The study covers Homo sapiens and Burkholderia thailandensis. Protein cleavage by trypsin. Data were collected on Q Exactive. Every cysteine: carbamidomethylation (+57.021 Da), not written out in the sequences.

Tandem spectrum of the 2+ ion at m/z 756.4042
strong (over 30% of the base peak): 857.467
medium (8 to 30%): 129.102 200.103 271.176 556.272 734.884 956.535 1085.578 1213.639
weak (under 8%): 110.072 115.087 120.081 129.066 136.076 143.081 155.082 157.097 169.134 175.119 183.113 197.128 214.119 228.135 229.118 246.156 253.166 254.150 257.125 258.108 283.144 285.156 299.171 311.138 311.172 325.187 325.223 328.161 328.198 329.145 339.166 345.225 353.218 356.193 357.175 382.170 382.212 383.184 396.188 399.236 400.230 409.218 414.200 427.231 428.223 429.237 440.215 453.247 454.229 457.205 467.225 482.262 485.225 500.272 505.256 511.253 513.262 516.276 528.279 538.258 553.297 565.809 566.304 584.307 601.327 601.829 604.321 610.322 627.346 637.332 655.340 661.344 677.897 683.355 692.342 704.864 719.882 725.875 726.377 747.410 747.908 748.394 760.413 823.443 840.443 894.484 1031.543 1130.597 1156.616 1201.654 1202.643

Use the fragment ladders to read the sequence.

Precursor at m/z 756.4042 and 2+, hence neutral mass 1510.794 Da.

y ladder from the C-terminus, baseline water + proton = 19.018:
y1 175.119: +156.101 = R
y2 246.156: +71.037 = A
y3 345.225: +99.069 = V
y4 505.256: +160.031 = C(+57.02)
y5 604.321: +99.065 = V
y6 661.344: +57.023 = G
y7 760.413: +99.069 = V
y8 857.467: +97.054 = P
y9 956.535: +99.068 = V
y10 1085.578: +129.043 = E
y11 1156.616: +71.038 = A
y12 1213.639: +57.023 = G
From the last y ion to the intact peptide (MH+): 298.16 = a gap, not read here

The b ions, taken from the N-terminus, build up from a proton (1.007):
b2 143.081: +142.074 = perhaps A + A
b3 200.103: +57.022 = G
b4 299.171: +99.068 = V
b5 356.193: +57.022 = G
b6 427.231: +71.038 = A
b7 556.272: +129.041 = E
b8 655.340: +99.068 = V

Reading, N- to C-terminus: [142.074]GVGAEVPVGVCVAR (unresolved stretches are given as masses).

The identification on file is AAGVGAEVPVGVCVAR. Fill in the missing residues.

AA weighs 142.074, for the gap of 142.074.
The peptide's calculated mass is 1510.793 Da.

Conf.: 99%
Annotated peaks: 115.087 [a2], 129.066 [internal-AG], 129.102 [internal-GV-CO], 143.081 [b2], 157.097 [internal-GV], 169.134 [internal-VP-CO], 175.119 [y1], 197.128 [internal-VP], 200.103 [b3], 214.119 [internal-GVG], 228.135 [internal-AGV], 229.118 [internal-EV], 246.156 [y2], 254.150 [internal-PVG], 258.108 [internal-GAE], 271.176 [a4], 285.156 [internal-AGVG], 299.171 [b4], 328.198 [y3-NH3], 345.225 [y3], 353.218 [internal-VPVG], 356.193 [b5], 357.175 [internal-VGAE], 399.236 [a6], 409.218 [b6-H2O], 427.231 [b6], 429.237 [y8²⁺], 505.256 [y4], 528.279 [a7], 538.258 [b7-H2O], 556.272 [b7], 604.321 [y5], 627.346 [a8], 637.332 [b8-H2O], 655.340 [b8], 661.344 [y6], 760.413 [y7], 840.443 [y8-NH3], 857.467 [y8], 956.535 [y9], 1085.578 [y10], 1156.616 [y11], 1213.639 [y12]